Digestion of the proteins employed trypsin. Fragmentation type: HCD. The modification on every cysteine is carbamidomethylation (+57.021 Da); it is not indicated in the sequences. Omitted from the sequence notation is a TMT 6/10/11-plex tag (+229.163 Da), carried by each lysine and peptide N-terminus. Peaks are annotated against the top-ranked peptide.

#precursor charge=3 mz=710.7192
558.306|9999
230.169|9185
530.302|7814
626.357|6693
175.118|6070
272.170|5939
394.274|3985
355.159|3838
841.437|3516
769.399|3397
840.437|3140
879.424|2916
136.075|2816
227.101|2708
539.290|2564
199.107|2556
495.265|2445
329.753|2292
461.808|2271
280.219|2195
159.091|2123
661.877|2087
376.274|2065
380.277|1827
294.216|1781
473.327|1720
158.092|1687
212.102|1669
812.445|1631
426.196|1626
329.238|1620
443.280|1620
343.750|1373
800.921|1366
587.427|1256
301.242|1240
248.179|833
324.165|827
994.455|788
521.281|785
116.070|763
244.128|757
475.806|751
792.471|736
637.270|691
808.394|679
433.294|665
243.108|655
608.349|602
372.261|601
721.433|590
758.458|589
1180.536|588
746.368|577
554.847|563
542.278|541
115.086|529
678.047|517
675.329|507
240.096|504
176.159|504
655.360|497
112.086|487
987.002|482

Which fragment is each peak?
175.118  y1
530.302  y5
808.394  y7
879.424  y8
994.455  y9
1180.536  y10
587.427  b1
294.216  b1²⁺
343.750  b2²⁺
394.274  b3²⁺
475.806  b4²⁺
626.357  b6²⁺
661.877  b7²⁺
800.921  b9²⁺
158.092  y1-NH3
243.108  internal GNA
112.086  imm R-NH3
136.075  imm Y
159.091  imm W
230.169  whole tag

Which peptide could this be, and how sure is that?
KVTYWDAYDGNAIR
Probability correct: 99%

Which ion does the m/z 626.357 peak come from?
The m/z 626.357 peak is b6²⁺, meaning the first 6 residues (KVTYWD), charge 2+.

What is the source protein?
Cilia- and flagella-associated protein 52 (CFAP52, A8ILK1), residues 515 to 528 (other genes whose proteins hold it: 1).